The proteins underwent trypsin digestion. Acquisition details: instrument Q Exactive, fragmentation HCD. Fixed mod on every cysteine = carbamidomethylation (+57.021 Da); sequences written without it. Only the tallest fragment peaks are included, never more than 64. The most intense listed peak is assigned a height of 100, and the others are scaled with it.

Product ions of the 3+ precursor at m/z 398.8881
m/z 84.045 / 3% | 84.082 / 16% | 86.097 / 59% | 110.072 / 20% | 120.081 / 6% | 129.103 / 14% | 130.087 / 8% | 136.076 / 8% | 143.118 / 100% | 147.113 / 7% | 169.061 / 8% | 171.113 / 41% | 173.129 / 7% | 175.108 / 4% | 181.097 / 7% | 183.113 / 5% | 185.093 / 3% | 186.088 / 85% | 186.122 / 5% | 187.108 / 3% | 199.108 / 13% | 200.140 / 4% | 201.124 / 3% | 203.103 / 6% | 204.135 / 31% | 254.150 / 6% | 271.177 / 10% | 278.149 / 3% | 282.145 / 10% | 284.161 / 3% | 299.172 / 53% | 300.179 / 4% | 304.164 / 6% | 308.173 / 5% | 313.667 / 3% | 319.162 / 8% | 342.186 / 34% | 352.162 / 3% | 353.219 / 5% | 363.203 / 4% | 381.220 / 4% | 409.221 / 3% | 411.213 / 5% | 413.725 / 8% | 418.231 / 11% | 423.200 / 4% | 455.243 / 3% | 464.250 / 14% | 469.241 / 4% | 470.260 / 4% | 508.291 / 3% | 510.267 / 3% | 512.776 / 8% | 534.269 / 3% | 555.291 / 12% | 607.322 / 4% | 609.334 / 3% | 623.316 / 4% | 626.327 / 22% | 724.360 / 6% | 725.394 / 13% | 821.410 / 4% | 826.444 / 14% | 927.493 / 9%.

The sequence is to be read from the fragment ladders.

The precursor's neutral mass is 1193.642 Da, given m/z 398.8881 and charge 3+.

The y ladder begins at 19.018 (water plus a proton) and is read from the C-terminus:
y1 147.113: +128.095 = K
y2 204.135: +57.022 = G
y3 319.162: +115.027 = D
y4 418.231: +99.069 = V
y5 555.291: +137.060 = H
y6 626.327: +71.036 = A
y7 725.394: +99.067 = V
y8 826.444: +101.050 = T
y9 927.493: +101.049 = T
Gap between the last y ion and the whole peptide (MH+): 267.16 = residues not identified by this step

b series, read from the N-terminus, starting from a proton (1.007):
b2 171.113: +170.106 = tentatively A + V, or G + L/I, order unknown
b(n) 470.260: +299.147 = tentatively L/I + W, order unknown

Across the two ladders, b 171.113 to the complement of y 927.493: 97.05 = P

Together the steps give [170.106]PTTVAHVDGK, with each open stretch written as its mass.

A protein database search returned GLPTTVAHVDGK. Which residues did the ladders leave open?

170.106: GL, 170.106 by calculation
The whole peptide comes to 1193.640 Da, against 1193.642 measured.

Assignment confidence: confident
Peak assignments: 147.113 is y1, 204.135 is y2, 319.162 is y3, 418.231 is y4, 555.291 is y5, 278.149 is y5 2+, 626.327 is y6, 313.667 is y6 2+, 725.394 is y7, 363.203 is y7 2+, 826.444 is y8, 413.725 is y8 2+, 927.493 is y9, 464.250 is y9 2+, 512.776 is y10 2+, 342.186 is y10 3+, 171.113 is b2, 470.260 is b5, 129.103 is y1-H2O, 130.087 is y1-NH3, 186.122 is y2-H2O, 187.108 is y2-NH3, 455.243 is y9-H2O 2+, 143.118 is a2, 173.129 is int. TV-CO, 175.108 is int. TT-CO, 181.097 is int. PT-H2O, 183.113 is int. TV-H2O, 185.093 is int. TT-H2O, 199.108 is int. PT, 201.124 is int. TV, 203.103 is int. TT, 308.173 is int. VAH, 352.162 is int. HVD, 409.221 is int. TVAH, 423.200 is int. AHVD, 607.322 is int. PTTVAH, 84.082 is imm K-NH3, 86.097 is imm L/I, 110.072 is imm H